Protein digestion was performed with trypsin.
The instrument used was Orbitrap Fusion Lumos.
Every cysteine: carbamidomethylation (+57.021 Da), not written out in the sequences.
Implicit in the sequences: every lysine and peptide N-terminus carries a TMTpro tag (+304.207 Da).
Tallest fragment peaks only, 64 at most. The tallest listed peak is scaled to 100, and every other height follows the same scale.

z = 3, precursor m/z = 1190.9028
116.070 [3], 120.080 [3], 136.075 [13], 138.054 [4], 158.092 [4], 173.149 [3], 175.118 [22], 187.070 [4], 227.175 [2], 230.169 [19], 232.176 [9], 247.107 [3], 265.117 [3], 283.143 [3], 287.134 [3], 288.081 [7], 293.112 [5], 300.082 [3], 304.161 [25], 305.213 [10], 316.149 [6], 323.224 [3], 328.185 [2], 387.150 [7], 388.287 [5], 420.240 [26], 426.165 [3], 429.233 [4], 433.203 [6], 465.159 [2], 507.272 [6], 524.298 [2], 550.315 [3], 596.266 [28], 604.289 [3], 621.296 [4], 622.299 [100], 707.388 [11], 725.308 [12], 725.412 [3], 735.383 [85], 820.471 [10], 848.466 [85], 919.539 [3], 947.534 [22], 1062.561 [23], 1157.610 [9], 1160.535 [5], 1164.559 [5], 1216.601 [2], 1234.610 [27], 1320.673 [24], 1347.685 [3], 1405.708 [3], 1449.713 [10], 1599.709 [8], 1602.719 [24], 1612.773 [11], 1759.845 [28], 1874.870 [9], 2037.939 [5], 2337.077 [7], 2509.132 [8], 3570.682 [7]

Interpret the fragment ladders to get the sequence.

The precursor at m/z 1190.9028 with charge 3+ has a neutral mass of 3569.687 Da.

The y ions, taken from the C-terminus, build up from water plus a proton (19.018):
y1 175.118: +156.100 = R
y2 304.161: +129.043 = E
y3 433.203: +129.042 = E
y4 596.266: +163.063 = Y
y5 725.308: +129.042 = E
y6 1157.610: +432.302 = K(+304.21)
y7 1320.673: +163.063 = Y
y8 1449.713: +129.040 = E
y9 1612.773: +163.060 = Y
y10 1759.845: +147.072 = F
y11 1874.870: +115.025 = D
y12 2037.939: +163.069 = Y
y 2337.077: +299.138 = a stretch of undetermined residues
y 2509.132: +172.055 = a gap that fits D + G (order open)
Delta (MH+ - last y): 1061.56 = a stretch of undetermined residues

b series, reading in from the N-terminus, initial value a proton (1.007):
b1 420.240: +419.233 = D with the terminal +304.21
b2 507.272: +87.032 = S
b3 622.299: +115.027 = D
b4 735.383: +113.084 = L/I
b5 848.466: +113.083 = L/I
b6 947.534: +99.068 = V
b7 1062.561: +115.027 = D
b9 1234.610: +172.049 = a gap that fits D + G (order open)
b10 1347.685: +113.075 = L/I

The complement of y 2037.939 lies 186.08 from b 1347.685: a gap that fits W, or A + D, or E + G (order open)

Partial sequence: DSDLLVD[172.049]L[186.08]YDFYEYKEYEER. Leu and Ile weigh the same, so both are written L.

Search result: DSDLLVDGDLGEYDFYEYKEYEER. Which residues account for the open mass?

GD weighs 172.048, for the gap of 172.049.
GE weighs 186.064, for the gap of 186.08.
The peptide's calculated mass is 3569.686 Da.

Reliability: 99%
Annotated peaks: b3 622.30 | b5 848.47 | b4 735.38 | y10 1759.85 | y4 596.27 | b9 1234.61 | b1 420.24 | y2 304.16 | y7 1320.67 | b7 1062.56 | b6 947.53 | y1 175.12 | imm. Y 136.08 | y5 725.31 | a4 707.39 | y9 1612.77 | intact tag 305.21 | y8 1449.71 | a5 820.47 | y6 1157.61 | y11 1874.87 | y17 2509.13 | y15 2337.08 | DGD internal 288.08 | VDGD internal 387.15 | precursor 3570.68 | b2 507.27 | y3 433.20 | SDL internal 316.15 | EY internal 293.11 | y12 2037.94 | y15-NH3++ 1160.54 | y1-NH3 158.09 | GE internal 187.07 | SDLL internal 429.23 | imm. F 120.08 | EYK internal 725.41 | b3-H2O 604.29 | EY-CO internal 265.12 | b10 1347.69 | YDF internal 426.17 | a6 919.54 | y2-NH3 287.13 | b9-H2O 1216.60 | LL internal 227.18 | LVD internal 328.19 | GEYD internal 465.16